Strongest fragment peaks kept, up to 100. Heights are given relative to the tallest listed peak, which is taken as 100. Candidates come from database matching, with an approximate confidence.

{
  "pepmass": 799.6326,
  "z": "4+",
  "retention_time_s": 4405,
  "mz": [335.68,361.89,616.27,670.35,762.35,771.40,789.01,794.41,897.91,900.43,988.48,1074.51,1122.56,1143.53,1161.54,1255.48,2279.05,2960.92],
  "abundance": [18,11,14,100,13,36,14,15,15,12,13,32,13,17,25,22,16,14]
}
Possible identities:
1) VSWENPSPEKPSAPESAQLSSSETPEATPR | low, 60%
2) other | low, 40%
Measured neutral mass: 3194.501 Da
Ion assignments: 335.68 y6^2; 616.27 b5; 670.35 y6; 771.40 y7; 900.43 y8; 1074.51 y10; 1143.53 y11-H2O; 1161.54 y11; 2279.05 b22-NH3

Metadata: Organism: Mus musculus. The enzyme used for digestion was trypsin. Note that the data were acquired on Orbitrap Exploris 480 with HCD fragmentation.